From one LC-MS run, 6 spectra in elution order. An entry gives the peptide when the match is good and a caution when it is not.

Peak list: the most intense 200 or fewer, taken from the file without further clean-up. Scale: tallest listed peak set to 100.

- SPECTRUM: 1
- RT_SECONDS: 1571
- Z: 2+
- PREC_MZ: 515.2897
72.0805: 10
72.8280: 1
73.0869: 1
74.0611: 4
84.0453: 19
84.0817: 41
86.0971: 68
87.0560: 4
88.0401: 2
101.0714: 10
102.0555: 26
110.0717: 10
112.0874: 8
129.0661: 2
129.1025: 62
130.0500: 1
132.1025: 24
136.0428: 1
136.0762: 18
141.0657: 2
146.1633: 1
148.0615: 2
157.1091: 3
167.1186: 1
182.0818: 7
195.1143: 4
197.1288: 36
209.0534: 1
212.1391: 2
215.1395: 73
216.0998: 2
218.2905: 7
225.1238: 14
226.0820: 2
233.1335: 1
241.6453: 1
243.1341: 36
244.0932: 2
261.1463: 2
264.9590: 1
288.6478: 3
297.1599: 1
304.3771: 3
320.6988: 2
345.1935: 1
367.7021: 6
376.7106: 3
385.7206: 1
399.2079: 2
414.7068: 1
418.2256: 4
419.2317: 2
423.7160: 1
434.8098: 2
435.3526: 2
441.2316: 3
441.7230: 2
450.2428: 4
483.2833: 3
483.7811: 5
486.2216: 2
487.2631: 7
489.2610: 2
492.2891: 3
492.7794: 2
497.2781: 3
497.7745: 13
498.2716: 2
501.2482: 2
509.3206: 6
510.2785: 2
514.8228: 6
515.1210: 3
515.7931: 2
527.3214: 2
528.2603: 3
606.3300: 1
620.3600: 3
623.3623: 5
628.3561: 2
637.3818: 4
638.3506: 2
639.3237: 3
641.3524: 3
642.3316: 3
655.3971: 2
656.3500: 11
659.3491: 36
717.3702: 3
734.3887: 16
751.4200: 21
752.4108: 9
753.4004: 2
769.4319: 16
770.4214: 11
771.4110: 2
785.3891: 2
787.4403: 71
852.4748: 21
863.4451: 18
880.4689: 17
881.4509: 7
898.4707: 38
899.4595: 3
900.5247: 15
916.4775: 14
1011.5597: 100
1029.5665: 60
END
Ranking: {"ELKRQNEL": 0.85, "ELKRNQEL": 0.15}
Calculated mass: 1028.5615 Da | Precursor error: +3.3 ppm | Matched intensity: 58% | Bond coverage: 7 of 7 | Measured neutral mass: 1028.565 Da
Explained peaks for the first candidate: imm. E-H2O = 84.0453, imm. K-NH3 = 84.0817, imm. L/I = 86.0971, imm. N = 87.0560, imm. Q = 101.0714, a1 = 102.0555, imm. R-NH3 = 112.0874, y1 = 132.1025, a2 = 215.1395, internal NE-CO = 216.0998, b2-H2O = 225.1238, internal NE-H2O = 226.0820, b2 = 243.1341, internal NE = 244.0932, y2 = 261.1463, b6-NH3++ = 376.7106, internal RQN = 399.2079, b7-NH3++ = 441.2316, y4-NH3 = 486.2216, b4-H2O = 509.3206, b4 = 527.3214, b5-H2O = 637.3818, b5-NH3 = 638.3506, y5-NH3 = 642.3316, b5 = 655.3971, y5 = 659.3491, b6-H2O = 751.4200, b6-NH3 = 752.4108, b6 = 769.4319, y6-NH3 = 770.4214, y6 = 787.4403, b7-H2O = 880.4689, b7-NH3 = 881.4509, b7 = 898.4707, y7 = 900.5247, prec = 1029.5665

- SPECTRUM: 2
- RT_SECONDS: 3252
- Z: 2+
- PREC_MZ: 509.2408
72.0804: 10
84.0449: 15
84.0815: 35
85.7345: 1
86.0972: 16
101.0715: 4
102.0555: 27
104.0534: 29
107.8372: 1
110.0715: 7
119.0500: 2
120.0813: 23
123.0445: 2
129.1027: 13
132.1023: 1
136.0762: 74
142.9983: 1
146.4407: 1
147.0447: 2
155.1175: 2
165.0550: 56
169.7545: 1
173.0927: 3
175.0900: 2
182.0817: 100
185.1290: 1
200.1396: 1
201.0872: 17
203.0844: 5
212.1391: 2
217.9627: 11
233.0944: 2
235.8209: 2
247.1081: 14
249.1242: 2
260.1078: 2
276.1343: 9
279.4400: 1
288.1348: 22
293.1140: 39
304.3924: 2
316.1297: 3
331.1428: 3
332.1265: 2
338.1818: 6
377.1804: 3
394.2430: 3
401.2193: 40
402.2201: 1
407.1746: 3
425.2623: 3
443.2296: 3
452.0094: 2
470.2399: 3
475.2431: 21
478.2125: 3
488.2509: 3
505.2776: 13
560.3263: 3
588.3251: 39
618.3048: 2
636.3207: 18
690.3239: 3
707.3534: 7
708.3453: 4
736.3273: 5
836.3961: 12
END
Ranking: {"KTFQMAEY": 0.80, "another sequence or form": 0.20}
Measured neutral mass: 1016.467 Da
Explained peaks: imm. E-H2O = 84.0449, imm. K-NH3 = 84.0815, imm. Q = 101.0715, imm. E = 102.0555, imm. M = 104.0534, imm. F = 120.0813, imm. Y = 136.0762, internal AE-CO = 173.0927, internal MA-CO = 175.0900, y1 = 182.0817, internal AE = 201.0872, internal MA = 203.0844, b2-H2O = 212.1391, internal TF = 249.1242, internal QM = 260.1078, internal FQ = 276.1343, y2-H2O = 293.1140, internal QMA = 331.1428, internal MAE = 332.1265, internal TFQ = 377.1804, internal FQM = 407.1746, internal FQMA = 478.2125, b4-NH3 = 488.2509, b4 = 505.2776, b5-H2O = 618.3048, b5 = 636.3207, b6-NH3 = 690.3239, b6 = 707.3534, b7 = 836.3961

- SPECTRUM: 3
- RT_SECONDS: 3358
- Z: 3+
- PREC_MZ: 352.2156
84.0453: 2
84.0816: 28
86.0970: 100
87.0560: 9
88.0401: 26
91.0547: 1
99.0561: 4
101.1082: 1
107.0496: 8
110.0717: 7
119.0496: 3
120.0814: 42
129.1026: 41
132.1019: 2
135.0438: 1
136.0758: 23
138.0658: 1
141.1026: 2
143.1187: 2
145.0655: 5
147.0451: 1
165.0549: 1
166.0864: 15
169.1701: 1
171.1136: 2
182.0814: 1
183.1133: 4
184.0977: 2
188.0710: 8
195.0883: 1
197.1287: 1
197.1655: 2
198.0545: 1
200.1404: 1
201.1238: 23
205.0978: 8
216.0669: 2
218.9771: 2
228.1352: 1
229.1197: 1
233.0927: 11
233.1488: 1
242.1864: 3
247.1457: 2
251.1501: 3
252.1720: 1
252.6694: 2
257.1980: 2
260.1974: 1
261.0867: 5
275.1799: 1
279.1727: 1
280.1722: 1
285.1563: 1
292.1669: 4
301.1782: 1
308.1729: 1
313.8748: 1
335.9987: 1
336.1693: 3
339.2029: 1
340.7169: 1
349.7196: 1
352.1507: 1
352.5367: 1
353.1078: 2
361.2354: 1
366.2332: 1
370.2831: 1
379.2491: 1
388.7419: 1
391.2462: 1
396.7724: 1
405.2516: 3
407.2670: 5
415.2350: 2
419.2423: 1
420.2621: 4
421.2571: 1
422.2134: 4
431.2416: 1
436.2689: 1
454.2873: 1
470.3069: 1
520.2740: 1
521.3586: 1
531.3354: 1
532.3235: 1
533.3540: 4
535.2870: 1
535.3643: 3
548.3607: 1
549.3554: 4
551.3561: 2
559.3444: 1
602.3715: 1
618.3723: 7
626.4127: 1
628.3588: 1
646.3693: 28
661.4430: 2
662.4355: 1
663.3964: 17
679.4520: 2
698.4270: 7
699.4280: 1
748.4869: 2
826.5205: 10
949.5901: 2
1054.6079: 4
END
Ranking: {"DLKYKKLF": 0.99}
Calculated mass: 1053.6223 Da | Precursor error: +2.6 ppm | Matched intensity: 54% | Bond coverage: 7 of 7 | Measured neutral mass: 1053.625 Da
Explained peaks: imm. K-NH3 = 84.0816, imm. L/I = 86.0970, a1 = 88.0401, imm. K = 101.1082, imm. F = 120.0814, imm. Y = 136.0758, y1 = 166.0864, a2 = 201.1238, b2 = 229.1197, internal LK = 242.1864, internal KK = 257.1980, y2 = 279.1727, internal KY = 292.1669, y7+++ = 313.8748, b3-H2O = 339.2029, y5++ = 349.7196, internal KKL = 370.2831, b6++ = 388.7419, y6-NH3++ = 405.2516, y3 = 407.2670, internal KYK = 420.2621, y7++ = 470.3069, b4 = 520.2740, y4 = 535.3643, internal KYKK = 548.3607, y5 = 698.4270, y5 iso1 = 699.4280, y6 = 826.5205

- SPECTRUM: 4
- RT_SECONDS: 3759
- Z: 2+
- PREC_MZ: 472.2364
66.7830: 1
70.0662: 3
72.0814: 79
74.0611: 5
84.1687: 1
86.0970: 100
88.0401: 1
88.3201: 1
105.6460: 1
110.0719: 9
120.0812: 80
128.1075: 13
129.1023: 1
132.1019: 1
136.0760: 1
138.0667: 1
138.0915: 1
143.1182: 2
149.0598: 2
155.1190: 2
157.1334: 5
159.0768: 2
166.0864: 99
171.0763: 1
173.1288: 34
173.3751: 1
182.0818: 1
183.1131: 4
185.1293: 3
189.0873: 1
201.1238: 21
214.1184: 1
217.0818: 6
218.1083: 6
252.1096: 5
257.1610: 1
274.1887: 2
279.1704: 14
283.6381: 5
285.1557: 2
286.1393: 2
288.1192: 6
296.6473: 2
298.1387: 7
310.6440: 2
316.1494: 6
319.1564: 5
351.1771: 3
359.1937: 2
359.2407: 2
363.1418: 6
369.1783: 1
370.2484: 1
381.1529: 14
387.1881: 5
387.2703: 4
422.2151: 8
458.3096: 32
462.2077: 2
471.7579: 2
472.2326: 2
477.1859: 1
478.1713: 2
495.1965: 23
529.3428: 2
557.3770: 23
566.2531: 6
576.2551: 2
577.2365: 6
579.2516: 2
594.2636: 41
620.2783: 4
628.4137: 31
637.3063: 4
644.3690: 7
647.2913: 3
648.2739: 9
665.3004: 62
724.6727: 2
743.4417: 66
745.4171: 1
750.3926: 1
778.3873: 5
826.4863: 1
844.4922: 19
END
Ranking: {"NEHNVALF": 0.85, "another sequence or form": 0.15}
Calculated mass: 942.4559 Da | Precursor error: +2.5 ppm | Matched intensity: 62% | Bond coverage: 5 of 7 | Measured neutral mass: 942.458 Da
Explained peaks: imm. V = 72.0814, imm. L/I = 86.0970, imm. H = 110.0719, imm. F = 120.0812, internal AL-CO = 157.1334, y1 = 166.0864, internal AL = 185.1293, internal NV = 214.1184, internal HN = 252.1096, y2 = 279.1704, internal NVA = 285.1557, internal HNV = 351.1771, b3-H2O = 363.1418, b3 = 381.1529, internal HNVA = 422.2151, prec++ = 472.2326, b4-H2O = 477.1859, b4-NH3 = 478.1713, b4 = 495.1965, b5-H2O = 576.2551, b5-NH3 = 577.2365, b5 = 594.2636, a6 = 637.3063, b6-H2O = 647.2913, b6-NH3 = 648.2739, b6 = 665.3004, a7 = 750.3926, b7 = 778.3873
Probably co-isolated: VTDAVALRV, charge 2, m/z 472.28; its peaks: b2 = 201.1238, y2 = 274.1887, b3 = 316.1494, b4 = 387.1881, y3 = 387.2703, y4 = 458.3096, y5 = 557.3770, y6 = 628.4137, y7 = 743.4417, y8 = 844.4922

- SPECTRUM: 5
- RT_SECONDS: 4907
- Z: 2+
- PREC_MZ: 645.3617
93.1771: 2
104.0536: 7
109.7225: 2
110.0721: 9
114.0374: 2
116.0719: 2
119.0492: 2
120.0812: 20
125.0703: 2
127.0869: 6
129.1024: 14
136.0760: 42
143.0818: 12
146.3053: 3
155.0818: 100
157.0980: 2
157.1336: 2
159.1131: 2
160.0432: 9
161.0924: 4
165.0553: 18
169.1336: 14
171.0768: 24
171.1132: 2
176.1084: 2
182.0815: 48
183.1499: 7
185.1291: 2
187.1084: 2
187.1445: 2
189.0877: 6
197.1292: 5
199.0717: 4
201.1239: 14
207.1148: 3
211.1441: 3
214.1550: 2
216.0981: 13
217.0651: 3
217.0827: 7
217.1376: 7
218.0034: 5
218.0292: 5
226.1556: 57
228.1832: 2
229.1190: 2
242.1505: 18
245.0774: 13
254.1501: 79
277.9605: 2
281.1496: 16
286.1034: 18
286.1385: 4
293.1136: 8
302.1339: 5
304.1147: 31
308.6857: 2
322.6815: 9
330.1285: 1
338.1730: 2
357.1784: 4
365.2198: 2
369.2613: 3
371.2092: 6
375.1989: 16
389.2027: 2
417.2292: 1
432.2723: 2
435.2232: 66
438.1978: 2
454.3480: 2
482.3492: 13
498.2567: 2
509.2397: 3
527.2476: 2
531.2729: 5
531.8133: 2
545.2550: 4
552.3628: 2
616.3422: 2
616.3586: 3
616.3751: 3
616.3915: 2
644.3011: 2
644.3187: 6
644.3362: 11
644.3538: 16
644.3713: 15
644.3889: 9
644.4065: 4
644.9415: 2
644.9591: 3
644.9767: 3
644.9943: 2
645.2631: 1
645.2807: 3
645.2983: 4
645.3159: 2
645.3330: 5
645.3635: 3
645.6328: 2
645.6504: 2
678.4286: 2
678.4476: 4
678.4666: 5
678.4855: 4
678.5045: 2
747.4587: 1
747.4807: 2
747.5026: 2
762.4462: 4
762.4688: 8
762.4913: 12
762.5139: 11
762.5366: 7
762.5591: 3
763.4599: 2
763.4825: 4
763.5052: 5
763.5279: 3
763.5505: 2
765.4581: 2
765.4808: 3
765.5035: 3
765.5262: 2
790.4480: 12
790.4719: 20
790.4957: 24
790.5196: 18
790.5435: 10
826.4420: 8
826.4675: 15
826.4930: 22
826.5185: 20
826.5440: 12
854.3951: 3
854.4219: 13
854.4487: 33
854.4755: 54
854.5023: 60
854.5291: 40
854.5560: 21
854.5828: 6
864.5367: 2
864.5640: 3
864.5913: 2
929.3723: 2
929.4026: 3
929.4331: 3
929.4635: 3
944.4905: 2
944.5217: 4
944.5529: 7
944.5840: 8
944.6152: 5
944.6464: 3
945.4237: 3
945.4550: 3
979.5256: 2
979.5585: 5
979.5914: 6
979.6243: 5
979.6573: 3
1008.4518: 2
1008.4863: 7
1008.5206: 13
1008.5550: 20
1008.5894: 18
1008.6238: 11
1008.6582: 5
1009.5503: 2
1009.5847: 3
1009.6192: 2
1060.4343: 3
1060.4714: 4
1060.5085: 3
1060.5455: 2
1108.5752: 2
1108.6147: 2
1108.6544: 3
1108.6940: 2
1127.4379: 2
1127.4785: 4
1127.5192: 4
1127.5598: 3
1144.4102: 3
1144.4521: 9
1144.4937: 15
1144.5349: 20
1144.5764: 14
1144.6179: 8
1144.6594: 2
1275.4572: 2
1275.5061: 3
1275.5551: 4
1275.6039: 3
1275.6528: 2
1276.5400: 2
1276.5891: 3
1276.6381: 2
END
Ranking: {"RVILPVSVDEY": 0.40, "another sequence or form": 0.60}
Measured neutral mass: 1288.709 Da
Explained peaks: imm. Y = 136.0760, y1 = 182.0815, a2 = 228.1832, y2-H2O = 293.1136, b3 = 369.2613, a4 = 454.3480, b4 = 482.3492, b6 = 678.4666, b7-H2O = 747.4807, b7 = 765.5035, b8 = 864.5640, b9 = 979.5914, b10 = 1108.6544

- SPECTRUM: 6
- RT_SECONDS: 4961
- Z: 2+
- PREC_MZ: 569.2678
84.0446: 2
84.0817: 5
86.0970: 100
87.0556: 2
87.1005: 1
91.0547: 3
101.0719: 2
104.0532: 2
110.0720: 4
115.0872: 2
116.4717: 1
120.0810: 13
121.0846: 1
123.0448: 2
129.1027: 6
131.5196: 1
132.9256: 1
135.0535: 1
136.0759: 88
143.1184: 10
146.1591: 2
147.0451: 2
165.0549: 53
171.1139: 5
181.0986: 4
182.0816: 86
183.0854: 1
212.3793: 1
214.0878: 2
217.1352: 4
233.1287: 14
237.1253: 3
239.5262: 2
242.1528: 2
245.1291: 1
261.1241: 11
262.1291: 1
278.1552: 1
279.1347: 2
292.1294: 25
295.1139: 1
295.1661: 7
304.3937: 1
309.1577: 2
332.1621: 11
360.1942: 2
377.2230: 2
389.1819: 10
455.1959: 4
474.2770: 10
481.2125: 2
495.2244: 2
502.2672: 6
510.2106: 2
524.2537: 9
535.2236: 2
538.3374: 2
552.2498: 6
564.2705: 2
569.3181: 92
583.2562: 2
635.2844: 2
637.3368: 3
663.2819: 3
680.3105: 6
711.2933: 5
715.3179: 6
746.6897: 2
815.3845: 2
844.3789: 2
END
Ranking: {"YQYPYAGLY": 0.85, "another sequence or form": 0.15}
Calculated mass: 1136.5179 Da | Precursor error: +2.8 ppm | Matched intensity: 61% | Bond coverage: 6 of 8 | Measured neutral mass: 1136.521 Da
Explained peaks: imm. Q-NH3 = 84.0446, imm. L/I = 86.0970, imm. L/I iso1 = 87.1005, imm. Q = 101.0719, imm. Y = 136.0759, internal GL-CO = 143.1184, internal GL = 171.1139, y1 = 182.0816, y1 iso1 = 183.0854, internal YP-CO = 233.1287, internal AGL = 242.1528, internal YP = 261.1241, internal YP iso1 = 262.1291, b2 = 292.1294, y2 = 295.1661, internal PYA = 332.1621, internal QYP = 389.1819, b3 = 455.1959, internal YPYA = 495.2244, internal PYAGL = 502.2672, a4 = 524.2537, b4-NH3 = 535.2236, b4 = 552.2498, b5 = 715.3179

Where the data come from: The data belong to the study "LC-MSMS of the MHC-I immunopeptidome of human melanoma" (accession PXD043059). Source species: Homo sapiens. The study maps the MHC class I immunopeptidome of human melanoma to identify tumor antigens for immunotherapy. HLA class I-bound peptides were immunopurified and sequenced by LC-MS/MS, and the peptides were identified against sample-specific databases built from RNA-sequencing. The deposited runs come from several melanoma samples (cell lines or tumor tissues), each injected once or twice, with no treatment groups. Experimental condition: extract: MHC class I immunoprecipitated peptides. The experiment did not involve protease digestion of the sample. What were the spectra measured on? orbitrap.